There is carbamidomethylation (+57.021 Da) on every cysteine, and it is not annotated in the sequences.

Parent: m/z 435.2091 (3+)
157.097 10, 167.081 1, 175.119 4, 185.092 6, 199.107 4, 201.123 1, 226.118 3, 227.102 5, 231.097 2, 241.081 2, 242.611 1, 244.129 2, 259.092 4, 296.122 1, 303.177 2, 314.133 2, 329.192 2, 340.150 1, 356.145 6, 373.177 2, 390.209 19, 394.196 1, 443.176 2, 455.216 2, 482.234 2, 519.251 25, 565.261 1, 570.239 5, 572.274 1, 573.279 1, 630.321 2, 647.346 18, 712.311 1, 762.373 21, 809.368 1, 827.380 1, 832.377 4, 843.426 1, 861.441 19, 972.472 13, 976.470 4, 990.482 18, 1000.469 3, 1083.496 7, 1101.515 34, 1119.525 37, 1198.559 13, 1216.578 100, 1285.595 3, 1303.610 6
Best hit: SPEEVDKESQR, firm, 99%
Modifications: none
Chemical formula: C52H86N16O23
Share of listed intensity explained: 90%
Backbone bonds with an ion: 10 of 10
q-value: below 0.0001
Protein: Nestin (NES, P48681)
Protein positions: 905-915
Precursor neutral mass: 1302.605 Da
Residues the ladder does not order: none
Fragment assignments: y10 1216.578; y9 1119.525; y9-H2O 1101.515; y4 519.251; y6 762.373; y7 861.441; y3 390.209; y5 647.346; y8 990.482; y8-H2O 972.472; y10-H2O 1198.559; a2 157.097; p 1303.610; b2 185.092; PEE internal 356.145; PE internal 227.102; PEEVD internal 570.239; EE internal 259.092; y1 175.119; PE-CO internal 199.107; b4 443.176; y2 303.177; EE-H2O internal 241.081; PEEV internal 455.216; y5-NH3 630.321; b3 314.133; EE-CO internal 231.097; DK internal 244.129; b2-H2O 167.081; b3-H2O 296.122; y7-H2O 843.426

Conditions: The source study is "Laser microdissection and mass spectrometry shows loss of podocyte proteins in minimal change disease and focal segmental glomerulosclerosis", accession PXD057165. Sample origin: Homo sapiens. Conditions of this sample: material: kidney glomeruli (laser-microdissected, FFPE biopsy); clinical group: membranous nephropathy. Protein digestion was performed with trypsin. The spectra were recorded on Q Exactive.